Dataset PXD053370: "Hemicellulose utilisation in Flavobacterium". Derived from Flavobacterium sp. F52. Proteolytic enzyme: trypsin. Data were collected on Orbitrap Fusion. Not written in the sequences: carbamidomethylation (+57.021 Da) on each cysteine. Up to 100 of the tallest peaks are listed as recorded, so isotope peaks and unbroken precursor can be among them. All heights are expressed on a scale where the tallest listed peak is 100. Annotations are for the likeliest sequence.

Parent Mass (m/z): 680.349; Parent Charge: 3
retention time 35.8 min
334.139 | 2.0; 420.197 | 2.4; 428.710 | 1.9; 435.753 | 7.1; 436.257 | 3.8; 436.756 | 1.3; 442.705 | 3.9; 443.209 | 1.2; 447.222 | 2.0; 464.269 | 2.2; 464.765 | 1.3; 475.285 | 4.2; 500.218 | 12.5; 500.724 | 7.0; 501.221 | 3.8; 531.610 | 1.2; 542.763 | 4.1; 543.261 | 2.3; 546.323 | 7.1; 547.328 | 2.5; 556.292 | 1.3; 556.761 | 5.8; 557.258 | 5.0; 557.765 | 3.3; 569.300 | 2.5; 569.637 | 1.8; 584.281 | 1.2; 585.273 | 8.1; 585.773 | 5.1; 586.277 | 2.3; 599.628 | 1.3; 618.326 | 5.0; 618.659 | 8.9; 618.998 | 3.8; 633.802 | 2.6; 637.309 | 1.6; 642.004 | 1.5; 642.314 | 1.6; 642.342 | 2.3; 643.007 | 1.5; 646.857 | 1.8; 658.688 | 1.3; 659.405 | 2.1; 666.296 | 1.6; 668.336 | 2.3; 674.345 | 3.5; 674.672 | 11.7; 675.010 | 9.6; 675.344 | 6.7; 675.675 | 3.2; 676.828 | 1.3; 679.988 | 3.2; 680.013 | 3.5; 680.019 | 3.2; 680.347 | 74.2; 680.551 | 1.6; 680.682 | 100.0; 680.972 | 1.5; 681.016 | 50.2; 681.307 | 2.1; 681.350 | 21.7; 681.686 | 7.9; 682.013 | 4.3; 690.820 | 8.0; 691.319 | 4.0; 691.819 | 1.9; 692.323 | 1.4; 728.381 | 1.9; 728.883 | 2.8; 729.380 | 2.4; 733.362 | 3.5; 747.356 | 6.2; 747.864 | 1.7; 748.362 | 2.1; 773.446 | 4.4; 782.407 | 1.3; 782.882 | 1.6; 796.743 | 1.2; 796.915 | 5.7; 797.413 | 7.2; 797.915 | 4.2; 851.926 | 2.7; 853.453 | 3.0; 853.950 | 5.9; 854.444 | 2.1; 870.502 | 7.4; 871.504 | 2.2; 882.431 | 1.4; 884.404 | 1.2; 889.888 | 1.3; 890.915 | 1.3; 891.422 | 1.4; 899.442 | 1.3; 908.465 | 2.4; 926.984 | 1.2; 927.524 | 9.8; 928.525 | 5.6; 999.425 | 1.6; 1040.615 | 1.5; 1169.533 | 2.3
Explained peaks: y(4) at 475.285, y(5) at 546.323, y(6) at 659.405, y(7) at 773.446, y(8) at 870.502, y(8)(2+) at 435.753, y(9) at 927.524, y(9)(2+) at 464.269, y(10) at 1040.615, y(12)(2+) at 646.857, y(13)(2+) at 728.381, y(14)(2+) at 796.915, y(15)(2+) at 853.453, y(15)(3+) at 569.300, y(16)(2+) at 926.984, y(16)(3+) at 618.326, y(17)(3+) at 642.004, b(3) at 334.139, b(4) at 447.222, b(5) at 584.281, b(6) at 747.356, b(7) at 884.404, b(7)(2+) at 442.705, b(8) at 999.425, b(8)(2+) at 500.218, b(9)(2+) at 556.761, b(10) at 1169.533, b(10)(2+) at 585.273, b(11)(2+) at 633.802, b(12)(2+) at 690.820, b(14)(2+) at 782.882, precursor-H2O(3+) at 674.345, precursor-NH3(3+) at 674.672, precursor(3+) at 680.347, y(8)(2+) iso1 at 436.257, y(8)(2+) iso2 at 436.756, b(7)(2+) iso1 at 443.209, b(8)(2+) iso1 at 500.724, b(8)(2+) iso2 at 501.221, y(5) iso1 at 547.328, b(9)(2+) iso1 at 557.258, y(15)(3+) iso1 at 569.637, b(10)(2+) iso1 at 585.773, b(10)(2+) iso2 at 586.277, y(16)(3+) iso1 at 618.659, y(16)(3+) iso2 at 618.998, y(17)(3+) iso1 at 642.342, precursor-NH3(3+) iso1 at 675.010, precursor-NH3(3+) iso2 at 675.344, precursor-NH3(3+) iso3 at 675.675, precursor(3+) iso1 at 680.682, precursor(3+) iso2 at 681.016, precursor(3+) iso3 at 681.350, b(12)(2+) iso1 at 691.319, b(12)(2+) iso2 at 691.819, b(12)(2+) iso3 at 692.323, y(13)(2+) iso1 at 728.883, y(13)(2+) iso2 at 729.380, b(6) iso1 at 748.362, y(14)(2+) iso1 at 797.413, y(14)(2+) iso2 at 797.915, y(15)(2+) iso1 at 853.950, y(15)(2+) iso2 at 854.444, y(8) iso1 at 871.504, y(9) iso1 at 928.525
Best match: DAFLHYHDLGPNLASQLK
How sure: secure, 99%
Modified residues: none | Calculated monoisotopic mass: 2038.0272 Da | Intensity explained: 87% | Bonds covered: 14 of 17